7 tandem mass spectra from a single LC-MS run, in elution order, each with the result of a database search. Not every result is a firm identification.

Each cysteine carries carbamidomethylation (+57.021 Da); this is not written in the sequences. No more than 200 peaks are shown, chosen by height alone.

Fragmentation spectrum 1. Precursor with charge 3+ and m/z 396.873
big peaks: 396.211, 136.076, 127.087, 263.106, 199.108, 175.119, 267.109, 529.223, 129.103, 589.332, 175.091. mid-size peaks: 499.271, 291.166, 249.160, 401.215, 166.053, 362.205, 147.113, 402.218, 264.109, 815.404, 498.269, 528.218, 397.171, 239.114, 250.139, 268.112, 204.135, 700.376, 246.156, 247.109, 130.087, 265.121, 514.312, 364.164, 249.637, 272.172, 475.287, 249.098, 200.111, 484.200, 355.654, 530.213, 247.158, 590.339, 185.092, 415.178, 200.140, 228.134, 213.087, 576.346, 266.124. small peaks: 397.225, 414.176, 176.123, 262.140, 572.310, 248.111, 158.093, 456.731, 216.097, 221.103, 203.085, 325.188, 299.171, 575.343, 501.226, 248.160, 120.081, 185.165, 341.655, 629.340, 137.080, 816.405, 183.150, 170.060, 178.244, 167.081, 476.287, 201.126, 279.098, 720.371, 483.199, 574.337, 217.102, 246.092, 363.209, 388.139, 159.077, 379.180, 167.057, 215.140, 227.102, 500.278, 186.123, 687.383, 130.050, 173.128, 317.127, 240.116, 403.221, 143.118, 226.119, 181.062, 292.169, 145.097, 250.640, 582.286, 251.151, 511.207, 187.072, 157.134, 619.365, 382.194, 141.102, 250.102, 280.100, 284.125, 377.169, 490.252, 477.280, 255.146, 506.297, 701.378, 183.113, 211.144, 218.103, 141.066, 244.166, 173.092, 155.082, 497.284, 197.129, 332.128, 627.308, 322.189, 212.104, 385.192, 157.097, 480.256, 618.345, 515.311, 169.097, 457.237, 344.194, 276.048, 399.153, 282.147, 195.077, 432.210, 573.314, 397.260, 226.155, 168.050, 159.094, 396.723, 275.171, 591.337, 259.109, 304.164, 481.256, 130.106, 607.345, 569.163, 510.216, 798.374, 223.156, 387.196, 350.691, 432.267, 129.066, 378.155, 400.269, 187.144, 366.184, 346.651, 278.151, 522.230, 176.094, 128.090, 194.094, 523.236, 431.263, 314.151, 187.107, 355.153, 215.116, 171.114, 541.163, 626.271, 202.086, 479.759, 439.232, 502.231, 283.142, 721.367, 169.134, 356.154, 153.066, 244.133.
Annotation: no ion series assigned
Top hit: no confident match

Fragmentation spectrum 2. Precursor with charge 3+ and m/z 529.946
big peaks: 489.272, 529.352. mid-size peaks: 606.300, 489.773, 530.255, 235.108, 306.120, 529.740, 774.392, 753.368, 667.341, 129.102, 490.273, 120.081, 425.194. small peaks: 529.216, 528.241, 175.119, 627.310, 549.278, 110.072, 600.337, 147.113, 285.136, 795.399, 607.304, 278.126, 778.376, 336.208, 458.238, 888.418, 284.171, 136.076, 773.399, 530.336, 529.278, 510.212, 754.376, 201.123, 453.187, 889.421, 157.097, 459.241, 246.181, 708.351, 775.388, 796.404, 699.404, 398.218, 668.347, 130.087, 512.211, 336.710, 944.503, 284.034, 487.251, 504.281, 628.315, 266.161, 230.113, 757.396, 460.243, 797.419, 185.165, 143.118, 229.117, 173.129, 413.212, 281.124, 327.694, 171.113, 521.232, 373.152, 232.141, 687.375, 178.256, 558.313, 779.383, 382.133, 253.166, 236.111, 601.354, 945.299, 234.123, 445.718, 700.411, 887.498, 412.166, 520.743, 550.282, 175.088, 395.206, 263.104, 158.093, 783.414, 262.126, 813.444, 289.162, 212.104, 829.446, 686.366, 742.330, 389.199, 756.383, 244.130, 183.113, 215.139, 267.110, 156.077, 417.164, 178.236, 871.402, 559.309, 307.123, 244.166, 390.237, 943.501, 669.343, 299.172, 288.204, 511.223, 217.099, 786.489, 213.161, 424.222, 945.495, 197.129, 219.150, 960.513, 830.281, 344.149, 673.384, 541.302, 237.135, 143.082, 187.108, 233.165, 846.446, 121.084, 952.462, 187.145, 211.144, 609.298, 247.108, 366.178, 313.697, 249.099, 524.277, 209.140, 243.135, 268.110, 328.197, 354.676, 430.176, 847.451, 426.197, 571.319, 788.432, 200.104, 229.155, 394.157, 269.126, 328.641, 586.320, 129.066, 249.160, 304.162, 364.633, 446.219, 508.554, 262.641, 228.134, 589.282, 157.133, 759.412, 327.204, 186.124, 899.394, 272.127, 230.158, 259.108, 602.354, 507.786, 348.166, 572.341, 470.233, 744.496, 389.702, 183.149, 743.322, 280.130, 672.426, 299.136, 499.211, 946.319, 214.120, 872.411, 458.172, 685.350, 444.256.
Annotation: no ion series assigned
Top hit: no reliable match
Some peaks fit a peptide that may have been co-isolated: KKDDLVNFVDEHK [z=3] - 147.113 y1, 284.171 y2, 413.212 y3, 487.251 b4, 528.241 y4, 600.337 b5, 627.310 y5, 699.404 b6, 813.444 b7, 888.418 y7, 960.513 b8

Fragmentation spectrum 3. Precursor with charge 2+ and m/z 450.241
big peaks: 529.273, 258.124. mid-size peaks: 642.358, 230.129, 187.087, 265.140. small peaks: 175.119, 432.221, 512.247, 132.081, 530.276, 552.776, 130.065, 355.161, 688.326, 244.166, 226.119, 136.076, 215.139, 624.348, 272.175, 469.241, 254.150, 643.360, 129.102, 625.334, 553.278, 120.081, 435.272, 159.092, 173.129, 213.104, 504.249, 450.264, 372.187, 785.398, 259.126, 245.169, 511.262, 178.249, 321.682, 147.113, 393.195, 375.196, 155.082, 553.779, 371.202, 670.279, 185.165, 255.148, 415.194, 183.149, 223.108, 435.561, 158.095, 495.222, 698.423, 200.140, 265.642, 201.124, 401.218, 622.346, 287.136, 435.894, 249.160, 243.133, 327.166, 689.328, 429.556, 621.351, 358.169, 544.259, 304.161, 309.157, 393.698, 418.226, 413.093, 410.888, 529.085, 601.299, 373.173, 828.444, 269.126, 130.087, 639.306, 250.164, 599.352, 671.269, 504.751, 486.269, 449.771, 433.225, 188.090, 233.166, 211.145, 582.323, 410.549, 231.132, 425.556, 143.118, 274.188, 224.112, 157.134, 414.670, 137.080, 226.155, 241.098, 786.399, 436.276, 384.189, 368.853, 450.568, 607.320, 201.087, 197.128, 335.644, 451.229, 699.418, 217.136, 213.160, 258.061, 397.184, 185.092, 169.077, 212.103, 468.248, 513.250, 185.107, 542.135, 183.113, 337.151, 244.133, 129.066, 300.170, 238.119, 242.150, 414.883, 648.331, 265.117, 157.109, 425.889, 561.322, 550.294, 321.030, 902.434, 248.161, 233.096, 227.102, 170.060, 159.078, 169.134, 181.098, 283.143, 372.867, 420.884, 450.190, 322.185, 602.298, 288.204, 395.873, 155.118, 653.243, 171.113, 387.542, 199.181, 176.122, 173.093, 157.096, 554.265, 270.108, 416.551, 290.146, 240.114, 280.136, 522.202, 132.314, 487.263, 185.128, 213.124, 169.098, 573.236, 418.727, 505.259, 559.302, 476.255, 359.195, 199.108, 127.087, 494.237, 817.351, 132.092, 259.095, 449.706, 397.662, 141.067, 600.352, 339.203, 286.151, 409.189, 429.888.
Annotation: 529.273 y5, 258.124 b2, 642.358 y6, 230.129 a2, 265.140 y5^2+, 175.119 y1, 432.221 y4, 512.247 y5-NH3, 530.276 y5 13C, 355.161 internal PGAE, 226.119 internal PGA, 624.348 y6-H2O, 272.175 internal WL-CO, 643.360 y6 13C, 625.334 y6-NH3, 159.092 W immonium, 259.126 b2 13C, 511.262 y5-H2O, 321.682 y6^2+, 375.196 y3, 155.082 internal PG, 415.194 y4-NH3, 183.149 internal LP-CO, 158.095 y1-NH3, 265.642 y5^2+ 13C, 287.136 y2-NH3, 358.169 y3-NH3, 304.161 y2, 828.444 y7, 433.225 y4 13C, 211.145 internal LP, 231.132 a2 13C, 201.087 internal AE, 513.250 y5-NH3 13C, 129.066 internal GA, 300.170 internal WL, 157.109 y1-H2O, 322.185 y6^2+ 13C, 176.122 y1 13C, 173.093 internal AE-CO, 240.114 b2-H2O, 127.087 internal PG-CO, 339.203 internal LPGA, 286.151 y2-H2O
Top hit: AWLPGAER (90%)
Bonds covered: 7 of 7
Protein match: Type II secretion system protein E (GspE) (Moth_1554, Q2RI76)
Taxon: Moorella thermoacetica

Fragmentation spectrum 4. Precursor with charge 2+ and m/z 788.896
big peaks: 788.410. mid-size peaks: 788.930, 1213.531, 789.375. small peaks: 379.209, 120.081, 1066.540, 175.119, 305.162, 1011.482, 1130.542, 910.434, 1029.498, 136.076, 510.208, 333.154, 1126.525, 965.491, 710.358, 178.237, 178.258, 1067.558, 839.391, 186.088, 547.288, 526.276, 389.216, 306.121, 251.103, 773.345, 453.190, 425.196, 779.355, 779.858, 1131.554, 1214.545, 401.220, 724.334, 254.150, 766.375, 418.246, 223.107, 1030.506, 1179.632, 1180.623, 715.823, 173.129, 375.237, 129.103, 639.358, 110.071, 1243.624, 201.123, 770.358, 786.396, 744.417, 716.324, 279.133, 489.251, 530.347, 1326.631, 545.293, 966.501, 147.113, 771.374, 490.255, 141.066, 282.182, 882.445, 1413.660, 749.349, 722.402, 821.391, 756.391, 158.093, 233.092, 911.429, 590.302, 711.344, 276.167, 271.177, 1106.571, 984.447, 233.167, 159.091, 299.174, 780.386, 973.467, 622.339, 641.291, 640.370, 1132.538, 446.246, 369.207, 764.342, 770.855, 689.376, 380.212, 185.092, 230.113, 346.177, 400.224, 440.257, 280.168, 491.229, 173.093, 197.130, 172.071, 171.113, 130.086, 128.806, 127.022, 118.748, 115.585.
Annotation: no ion series assigned
Top hit: not identified

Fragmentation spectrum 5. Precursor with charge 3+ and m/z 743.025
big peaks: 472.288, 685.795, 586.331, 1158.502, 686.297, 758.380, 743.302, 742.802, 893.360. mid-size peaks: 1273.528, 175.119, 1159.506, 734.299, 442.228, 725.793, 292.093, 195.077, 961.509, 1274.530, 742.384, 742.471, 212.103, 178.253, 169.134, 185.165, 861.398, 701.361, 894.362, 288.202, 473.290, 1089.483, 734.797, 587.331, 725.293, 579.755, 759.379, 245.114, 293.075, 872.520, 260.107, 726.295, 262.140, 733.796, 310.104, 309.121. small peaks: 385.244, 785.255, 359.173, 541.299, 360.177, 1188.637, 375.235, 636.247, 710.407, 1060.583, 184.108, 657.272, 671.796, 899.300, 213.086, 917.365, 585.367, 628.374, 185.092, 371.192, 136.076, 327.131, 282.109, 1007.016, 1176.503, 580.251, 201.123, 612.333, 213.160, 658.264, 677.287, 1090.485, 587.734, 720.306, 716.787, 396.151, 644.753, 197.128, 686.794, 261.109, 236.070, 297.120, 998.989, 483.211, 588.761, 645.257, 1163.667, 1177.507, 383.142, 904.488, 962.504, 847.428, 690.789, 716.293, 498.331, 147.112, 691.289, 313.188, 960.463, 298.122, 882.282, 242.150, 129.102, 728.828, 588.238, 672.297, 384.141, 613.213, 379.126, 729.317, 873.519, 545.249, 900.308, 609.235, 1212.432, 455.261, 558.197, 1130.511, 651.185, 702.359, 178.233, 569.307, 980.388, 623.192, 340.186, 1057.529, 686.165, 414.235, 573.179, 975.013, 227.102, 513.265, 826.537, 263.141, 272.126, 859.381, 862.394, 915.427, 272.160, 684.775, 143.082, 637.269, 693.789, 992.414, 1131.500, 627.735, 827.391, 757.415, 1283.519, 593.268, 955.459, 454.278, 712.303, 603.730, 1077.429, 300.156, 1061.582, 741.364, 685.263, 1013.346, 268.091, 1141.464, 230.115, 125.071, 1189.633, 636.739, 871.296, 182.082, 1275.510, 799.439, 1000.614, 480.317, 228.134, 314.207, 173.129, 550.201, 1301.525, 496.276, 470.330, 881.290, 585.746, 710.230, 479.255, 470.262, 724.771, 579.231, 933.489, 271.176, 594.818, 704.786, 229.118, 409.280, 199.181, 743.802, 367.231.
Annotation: 175.119 y1, 961.509 y8, 1188.637 y10, 1060.583 y9, 213.086 b2-H2O, 628.374 y5, 136.076 Y immonium, 998.989 y18^2+, 904.488 y7, 962.504 y8 13C, 847.428 y15^2+, 757.415 y6, 955.459 y17^2+, 1061.582 y9 13C, 1189.633 y10 13C, 594.818 y10^2+
Top hit: ETSTDGYDAVQVGFEPVKER (85%); else none of these (15%)
Bonds covered: 10 of 19

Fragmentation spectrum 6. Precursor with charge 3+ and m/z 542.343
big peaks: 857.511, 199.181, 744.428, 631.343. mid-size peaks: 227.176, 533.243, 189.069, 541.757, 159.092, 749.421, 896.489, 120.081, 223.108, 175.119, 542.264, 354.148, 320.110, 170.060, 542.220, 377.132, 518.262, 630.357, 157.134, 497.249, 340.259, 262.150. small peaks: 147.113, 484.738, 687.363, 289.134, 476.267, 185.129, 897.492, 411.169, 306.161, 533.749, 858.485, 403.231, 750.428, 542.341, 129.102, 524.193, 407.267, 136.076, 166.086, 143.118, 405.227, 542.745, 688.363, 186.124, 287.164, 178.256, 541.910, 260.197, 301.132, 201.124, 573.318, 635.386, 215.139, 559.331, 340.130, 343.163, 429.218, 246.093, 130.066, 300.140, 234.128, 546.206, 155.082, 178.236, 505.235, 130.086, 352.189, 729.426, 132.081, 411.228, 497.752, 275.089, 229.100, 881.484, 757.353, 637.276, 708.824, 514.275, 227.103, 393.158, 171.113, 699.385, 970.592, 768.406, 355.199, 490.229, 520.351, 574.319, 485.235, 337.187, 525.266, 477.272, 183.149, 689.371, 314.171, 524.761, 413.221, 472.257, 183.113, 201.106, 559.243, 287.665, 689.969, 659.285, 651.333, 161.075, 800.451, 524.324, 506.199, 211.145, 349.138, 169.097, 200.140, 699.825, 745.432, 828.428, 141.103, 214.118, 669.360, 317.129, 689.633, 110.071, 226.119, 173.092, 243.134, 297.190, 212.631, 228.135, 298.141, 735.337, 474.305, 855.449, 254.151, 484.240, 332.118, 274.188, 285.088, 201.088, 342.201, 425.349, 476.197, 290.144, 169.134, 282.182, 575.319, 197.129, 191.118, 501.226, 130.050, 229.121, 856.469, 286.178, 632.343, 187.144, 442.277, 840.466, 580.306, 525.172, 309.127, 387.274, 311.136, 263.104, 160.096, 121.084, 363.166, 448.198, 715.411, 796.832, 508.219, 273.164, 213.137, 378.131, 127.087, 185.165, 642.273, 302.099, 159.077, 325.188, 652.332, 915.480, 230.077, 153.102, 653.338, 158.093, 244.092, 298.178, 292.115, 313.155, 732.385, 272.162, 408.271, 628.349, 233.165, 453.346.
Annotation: no ion series assigned
Top hit: no peptide assigned
Some peaks fit a peptide that may have been co-isolated: LIILLDLDR [z=2] - 175.119 y1, 227.176 b2, 290.144 y2, 340.259 b3, 403.231 y3, 453.346 b4, 631.343 y5, 744.428 y6, 857.511 y7, 970.592 y8

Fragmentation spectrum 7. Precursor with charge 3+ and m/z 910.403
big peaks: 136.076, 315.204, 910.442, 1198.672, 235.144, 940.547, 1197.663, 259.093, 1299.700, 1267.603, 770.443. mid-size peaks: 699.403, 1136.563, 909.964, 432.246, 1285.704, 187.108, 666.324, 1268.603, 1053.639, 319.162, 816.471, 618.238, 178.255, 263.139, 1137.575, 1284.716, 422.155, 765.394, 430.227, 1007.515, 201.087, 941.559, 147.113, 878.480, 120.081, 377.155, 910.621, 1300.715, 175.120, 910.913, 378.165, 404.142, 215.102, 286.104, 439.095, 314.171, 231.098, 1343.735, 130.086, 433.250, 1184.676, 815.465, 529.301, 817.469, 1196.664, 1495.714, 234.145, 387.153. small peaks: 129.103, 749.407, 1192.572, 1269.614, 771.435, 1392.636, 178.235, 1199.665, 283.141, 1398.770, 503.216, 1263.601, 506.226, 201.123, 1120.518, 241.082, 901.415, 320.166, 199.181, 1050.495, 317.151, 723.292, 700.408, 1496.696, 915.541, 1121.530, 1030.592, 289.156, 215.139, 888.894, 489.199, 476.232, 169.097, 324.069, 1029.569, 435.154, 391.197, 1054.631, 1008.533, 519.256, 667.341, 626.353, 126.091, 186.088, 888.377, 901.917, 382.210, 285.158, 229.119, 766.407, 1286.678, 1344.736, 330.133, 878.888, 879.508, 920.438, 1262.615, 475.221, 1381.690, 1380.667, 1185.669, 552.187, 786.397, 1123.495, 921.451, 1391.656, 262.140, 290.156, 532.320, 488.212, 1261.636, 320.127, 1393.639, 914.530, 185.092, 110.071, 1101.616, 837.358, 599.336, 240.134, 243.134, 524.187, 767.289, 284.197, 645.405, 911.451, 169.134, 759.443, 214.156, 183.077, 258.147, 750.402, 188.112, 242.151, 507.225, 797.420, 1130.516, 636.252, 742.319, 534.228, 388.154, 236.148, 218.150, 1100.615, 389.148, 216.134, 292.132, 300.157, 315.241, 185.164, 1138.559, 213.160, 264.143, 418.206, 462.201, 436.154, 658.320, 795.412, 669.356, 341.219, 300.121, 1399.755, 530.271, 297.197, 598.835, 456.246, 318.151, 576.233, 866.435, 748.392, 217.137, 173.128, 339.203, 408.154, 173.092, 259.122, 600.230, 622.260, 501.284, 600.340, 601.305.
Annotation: no ion series assigned
Top hit: unidentified
Some peaks fit a peptide that may have been co-isolated: DVDGFSPANVGNLVIGDK [z=2] - 147.113 y1, 215.102 b2, 262.140 y2, 319.162 y3, 387.153 b4, 432.246 y4, 815.465 y8, 914.530 y9, 1196.664 y12

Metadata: organism=Moorella thermoacetica ATCC 39073. Protease for the digest: trypsin. Acquired on Orbitrap Fusion Lumos with HCD.